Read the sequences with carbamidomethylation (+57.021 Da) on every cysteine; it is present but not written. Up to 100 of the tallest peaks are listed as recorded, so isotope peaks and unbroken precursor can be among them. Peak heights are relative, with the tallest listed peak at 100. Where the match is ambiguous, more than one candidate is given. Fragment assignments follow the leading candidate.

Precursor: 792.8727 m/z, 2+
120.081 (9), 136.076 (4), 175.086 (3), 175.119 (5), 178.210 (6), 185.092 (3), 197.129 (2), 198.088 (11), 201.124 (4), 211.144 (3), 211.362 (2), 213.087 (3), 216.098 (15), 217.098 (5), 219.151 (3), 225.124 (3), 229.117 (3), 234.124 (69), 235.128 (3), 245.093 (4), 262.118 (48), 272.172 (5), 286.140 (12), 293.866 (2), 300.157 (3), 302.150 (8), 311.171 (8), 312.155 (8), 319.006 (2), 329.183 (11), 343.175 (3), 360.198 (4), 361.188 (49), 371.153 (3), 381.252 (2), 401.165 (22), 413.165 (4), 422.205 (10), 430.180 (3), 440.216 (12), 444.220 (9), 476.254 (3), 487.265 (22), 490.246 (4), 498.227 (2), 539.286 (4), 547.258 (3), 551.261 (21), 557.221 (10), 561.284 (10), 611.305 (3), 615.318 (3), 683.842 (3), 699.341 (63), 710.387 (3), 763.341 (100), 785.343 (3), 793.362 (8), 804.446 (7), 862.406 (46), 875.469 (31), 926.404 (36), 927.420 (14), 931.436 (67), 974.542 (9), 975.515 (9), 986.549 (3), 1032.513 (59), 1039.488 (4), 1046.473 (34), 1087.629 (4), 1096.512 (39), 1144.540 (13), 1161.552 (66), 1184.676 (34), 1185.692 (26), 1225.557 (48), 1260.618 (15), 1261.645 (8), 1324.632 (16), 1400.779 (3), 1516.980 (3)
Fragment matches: 763.341 y7; 931.436 y9; 1046.473 y10; 440.216 b4; 329.183 int(LSQ); 422.205 b4-H2O; 557.221 int(PASDAD); 561.284 y5; 312.155 b3; 311.171 int(LSQ-H2O); 539.286 b5; 490.246 y4; 225.124 b2; 300.157 int(ADL); 197.129 a2
Call: [Gln->pyro-Glu]-QLSQVDPASDADLDK
Probability correct: 99%
Modified residues: cyclisation to pyroglutamate on the N-terminus
Monoisotopic mass: 1583.7315 Da
Bonds covered: 8 of 14
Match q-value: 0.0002
Order not fixed by the main ion series: Q1-L2, P7-A8, S9-D10, D12-K15

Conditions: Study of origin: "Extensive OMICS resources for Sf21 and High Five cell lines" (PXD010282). The study covers Spodoptera frugiperda and Trichoplusia ni. Recorded for this sample: strain: High Five; material: cells; extract: tryptic peptides, high pH reversed-phase prefractionated; method: MaxQuant Andromeda peak list, HCD FTMS. Protein cleavage by trypsin. The software merged each recognised isotope cluster into one peak at charge 1.